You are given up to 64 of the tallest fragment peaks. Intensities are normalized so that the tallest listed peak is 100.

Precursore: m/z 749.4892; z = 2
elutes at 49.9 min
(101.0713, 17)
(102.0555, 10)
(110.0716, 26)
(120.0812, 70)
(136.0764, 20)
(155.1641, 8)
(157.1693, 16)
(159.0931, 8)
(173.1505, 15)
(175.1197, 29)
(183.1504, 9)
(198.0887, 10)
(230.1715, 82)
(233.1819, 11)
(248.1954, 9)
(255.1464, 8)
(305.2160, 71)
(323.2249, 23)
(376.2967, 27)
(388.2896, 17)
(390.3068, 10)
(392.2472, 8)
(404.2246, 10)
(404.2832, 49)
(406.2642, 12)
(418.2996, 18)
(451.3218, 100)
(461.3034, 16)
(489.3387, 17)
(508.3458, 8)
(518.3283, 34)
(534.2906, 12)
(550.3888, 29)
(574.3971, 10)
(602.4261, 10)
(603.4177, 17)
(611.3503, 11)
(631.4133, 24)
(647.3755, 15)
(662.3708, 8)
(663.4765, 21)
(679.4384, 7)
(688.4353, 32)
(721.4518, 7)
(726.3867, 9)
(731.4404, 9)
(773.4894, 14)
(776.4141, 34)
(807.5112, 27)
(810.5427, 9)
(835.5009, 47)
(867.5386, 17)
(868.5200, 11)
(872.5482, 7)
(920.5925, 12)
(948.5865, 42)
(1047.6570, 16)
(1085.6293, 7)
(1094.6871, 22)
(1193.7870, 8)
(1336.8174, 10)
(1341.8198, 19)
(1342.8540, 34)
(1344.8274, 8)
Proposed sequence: [TMTpro]-VGGLGFLVK[TMTpro], probability 99%
Calculated mass: 1496.9576 Da
Share of listed intensity explained: 48%
Cleavages seen: 8 of 8
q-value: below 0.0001
Observed mass: 1496.964 Da
Assigned peaks:
  120.0812 immonium F
  305.2160 intact tag
  404.2832 b1
  451.3218 y1
  461.3034 b2
  518.3283 b3
  550.3888 y2
  603.4177 a4
  631.4133 b4
  663.4765 y3
  688.4353 b5
  807.5112 a6
  810.5427 y4
  835.5009 b6
  920.5925 a7
  948.5865 b7
  1047.6570 b8
  1094.6871 y8

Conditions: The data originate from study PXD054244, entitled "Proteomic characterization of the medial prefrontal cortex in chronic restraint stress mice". In terms of species, the sample is from Mus musculus. Experimental condition: material: medial prefrontal cortex. Digested with trypsin. The data come from Orbitrap Fusion Lumos.